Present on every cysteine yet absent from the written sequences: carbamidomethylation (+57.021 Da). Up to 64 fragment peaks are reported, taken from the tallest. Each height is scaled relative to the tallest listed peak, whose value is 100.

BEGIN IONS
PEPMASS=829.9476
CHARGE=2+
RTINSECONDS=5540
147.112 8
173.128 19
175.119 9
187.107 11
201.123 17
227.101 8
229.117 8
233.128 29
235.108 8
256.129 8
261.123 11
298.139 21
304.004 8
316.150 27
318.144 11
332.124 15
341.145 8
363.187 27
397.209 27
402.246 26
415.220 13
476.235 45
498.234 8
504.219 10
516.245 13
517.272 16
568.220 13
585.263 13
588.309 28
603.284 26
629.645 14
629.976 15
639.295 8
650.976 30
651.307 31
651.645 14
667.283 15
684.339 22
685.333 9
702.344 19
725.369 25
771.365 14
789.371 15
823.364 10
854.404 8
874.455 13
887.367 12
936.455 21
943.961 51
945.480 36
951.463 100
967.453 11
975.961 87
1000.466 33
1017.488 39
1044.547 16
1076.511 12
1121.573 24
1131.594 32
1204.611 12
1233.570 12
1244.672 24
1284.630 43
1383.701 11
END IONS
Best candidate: DVTVLSVAEEQDLLK
Assignment confidence: firm, 99%
Other possibilities: nothing close
Modified residues: none
Monoisotopic mass: 1657.8774 Da
Explained intensity: 17%
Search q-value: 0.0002
Peaks accounted for: 147.112 is y1, 187.107 is a2, 298.139 is b3-H2O, 316.150 is b3, 397.209 is b4-H2O, 415.220 is b4, 874.455 is y7, 945.480 is y8, 1044.547 is y9, 1131.594 is y10, 1244.672 is y11

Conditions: Sample species: Bos taurus. Experimental condition: material: testes parenchyma. enzyme=trypsin. Acquired on Q Exactive with HCD.